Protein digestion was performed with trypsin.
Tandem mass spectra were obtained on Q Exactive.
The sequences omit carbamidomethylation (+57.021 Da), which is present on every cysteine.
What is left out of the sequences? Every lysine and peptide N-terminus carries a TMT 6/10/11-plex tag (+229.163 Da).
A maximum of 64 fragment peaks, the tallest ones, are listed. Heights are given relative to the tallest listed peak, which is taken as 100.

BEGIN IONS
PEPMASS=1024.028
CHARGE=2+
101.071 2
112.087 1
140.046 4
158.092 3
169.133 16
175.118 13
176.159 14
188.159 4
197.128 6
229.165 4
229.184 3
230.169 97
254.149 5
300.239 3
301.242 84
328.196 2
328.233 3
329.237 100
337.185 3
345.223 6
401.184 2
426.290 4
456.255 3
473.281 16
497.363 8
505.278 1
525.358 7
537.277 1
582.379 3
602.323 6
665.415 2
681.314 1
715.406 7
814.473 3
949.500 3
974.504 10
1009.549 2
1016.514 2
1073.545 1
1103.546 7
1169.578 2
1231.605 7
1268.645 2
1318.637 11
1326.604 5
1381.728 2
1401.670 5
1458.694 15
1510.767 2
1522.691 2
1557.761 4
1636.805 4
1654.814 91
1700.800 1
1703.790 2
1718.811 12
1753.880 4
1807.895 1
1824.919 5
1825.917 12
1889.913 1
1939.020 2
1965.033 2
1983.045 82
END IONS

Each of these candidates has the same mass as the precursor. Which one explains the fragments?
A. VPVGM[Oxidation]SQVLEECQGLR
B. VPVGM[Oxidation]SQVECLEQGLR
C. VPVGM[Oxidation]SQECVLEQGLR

Best fit: C

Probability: 0.99
Annotated peaks:
175.12 y1+
345.22 y3+
473.28 y4+
602.32 y5+
715.41 y6+
814.47 y7+
974.50 y8+
1103.55 y9+
1231.61 y10+
1318.64 y11+
1522.69 y13+
1718.81 y15+
329.24 b1+
426.29 b2+
525.36 b3+
582.38 b4+
1073.55 b8+
158.09 y1-NH3+
328.20 y3-NH3+
456.26 y4-NH3+
1401.67 y12-CH4SO+
1458.69 y13-CH4SO+
1557.76 y14-CH4SO+
1654.81 y15-CH4SO+
1700.80 y15-H2O+
665.42 b5-CH4SO+
1009.55 b8-CH4SO+
1169.58 b9-CH4SO+
1268.65 b10-CH4SO+
1381.73 b11-CH4SO+
1510.77 b12-CH4SO+
301.24 a1+
497.36 a3+
169.13 int(PV-CO)
197.13 int(PV)
254.15 int(PVG)
401.18 int(PVGM[Oxidation])
101.07 imm Q
112.09 imm R-NH3
230.17 whole tag